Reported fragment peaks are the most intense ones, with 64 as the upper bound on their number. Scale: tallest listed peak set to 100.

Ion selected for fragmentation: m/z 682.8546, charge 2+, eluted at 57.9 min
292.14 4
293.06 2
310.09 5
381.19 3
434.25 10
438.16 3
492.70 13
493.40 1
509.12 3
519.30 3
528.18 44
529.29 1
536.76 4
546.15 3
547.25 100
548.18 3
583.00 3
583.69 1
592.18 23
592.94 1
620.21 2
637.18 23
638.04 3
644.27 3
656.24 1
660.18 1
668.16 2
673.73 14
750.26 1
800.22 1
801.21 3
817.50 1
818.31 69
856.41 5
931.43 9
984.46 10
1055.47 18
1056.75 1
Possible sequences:
  [TMTpro]-ELPPDQAQY | near certain
Modifications: a TMTpro tag on the N-terminus
Formula: C55[13C]7H94N12[15N]2O20
Monoisotopic mass: 1363.6944 Da
Bond coverage: 6 of 8
Protein match: Alpha-actinin-2 (ACTN2, P35609)
Residues: 853-861
Species: Homo sapiens
Termini: one end was not made by the enzyme
Marked peaks: 292.14 [y2-H2O]; 310.09 [y2]; 381.19 [y3]; 434.25 [b1]; 509.12 [y4]; 519.30 [a2]; 547.25 [b2]; 548.18 [b2 isotope]; 644.27 [b3]; 673.73 [prec-H2O²⁺]; 801.21 [y7-NH3]; 818.31 [y7]; 856.41 [b5]; 931.43 [y8]; 984.46 [b6]; 1055.47 [b7]

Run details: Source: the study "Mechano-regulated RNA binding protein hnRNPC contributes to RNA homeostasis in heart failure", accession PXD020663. Sample from Homo sapiens. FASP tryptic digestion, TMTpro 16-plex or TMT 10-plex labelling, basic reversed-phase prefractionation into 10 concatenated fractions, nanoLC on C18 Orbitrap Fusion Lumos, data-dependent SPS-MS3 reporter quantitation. Digested with trypsin. Acquisition: CID on Orbitrap Fusion Lumos. Expect fragment mass errors of up to 0.5 m/z.